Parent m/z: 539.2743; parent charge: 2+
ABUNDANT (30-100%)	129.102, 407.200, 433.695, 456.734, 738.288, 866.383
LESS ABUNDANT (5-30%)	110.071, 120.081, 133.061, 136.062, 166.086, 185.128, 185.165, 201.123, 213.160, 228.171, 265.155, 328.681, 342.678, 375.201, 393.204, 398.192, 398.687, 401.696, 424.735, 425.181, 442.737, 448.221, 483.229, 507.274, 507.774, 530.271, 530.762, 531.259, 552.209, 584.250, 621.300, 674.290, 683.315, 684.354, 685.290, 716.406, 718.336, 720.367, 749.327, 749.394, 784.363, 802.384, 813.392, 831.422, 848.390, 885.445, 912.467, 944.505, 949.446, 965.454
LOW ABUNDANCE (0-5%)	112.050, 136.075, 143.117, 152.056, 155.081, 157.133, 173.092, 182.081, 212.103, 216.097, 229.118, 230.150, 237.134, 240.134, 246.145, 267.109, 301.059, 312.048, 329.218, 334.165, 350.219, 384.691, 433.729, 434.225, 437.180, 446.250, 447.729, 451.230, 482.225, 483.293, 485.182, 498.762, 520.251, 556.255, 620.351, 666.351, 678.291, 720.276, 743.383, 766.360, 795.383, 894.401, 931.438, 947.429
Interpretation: KTVAM[Oxidation]HEVF, very strong, 99%
Modifications: oxidation on M5
Chemical formula: C48H76N12O14S
Calculated monoisotopic mass: 1076.5325 Da
Mass error: +1.5 ppm
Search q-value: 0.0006
Precursor neutral mass: 1076.534 Da
Marked peaks: y1+ +F 166.086, y2+ +V 265.155, y4+ +HE 531.259, y5+ +M[Oxidation] 678.291, y6+ +A 749.327, y7+ +V 848.390, y8+ +T 949.446, b2+ +KT 230.150, b3+ +V 329.218, b6+ +AM[Oxidation]H 684.354, b6++ 342.678, b7+ +E 813.392, b7++ 407.200, b8+ +V 912.467, b8++ 456.734, y8-CH4SO+ 885.445, y8-H2O+ 931.438, b5-CH4SO+ 483.293, b6-CH4SO+ 620.351, b6-NH3++ 334.165, b7-CH4SO+ 749.394, b7-H2O+ 795.383, b7-H2O++ 398.192, b7-NH3++ 398.687, b8-H2O++ 447.729, b8-NH3++ 448.221, p-CH4SO++ 507.274, p-H2O++ 530.271, p-NH3++ 530.762, internal AM[Oxidation]HE 485.182, immonium H 110.071, immonium F 120.081

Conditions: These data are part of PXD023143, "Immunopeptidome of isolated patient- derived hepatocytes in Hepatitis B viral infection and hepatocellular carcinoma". The sample was obtained from Homo sapiens. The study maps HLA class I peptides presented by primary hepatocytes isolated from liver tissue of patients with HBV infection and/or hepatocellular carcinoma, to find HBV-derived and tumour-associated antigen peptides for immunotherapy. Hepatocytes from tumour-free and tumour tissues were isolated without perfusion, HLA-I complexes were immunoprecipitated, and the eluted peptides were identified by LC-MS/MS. Conditions of this sample: extract: HLA-I bound peptides (immunoprecipitation). Sample preparation did not include digestion with a protease. MS instrument: Orbitrap Fusion Lumos | fragmentation: HCD.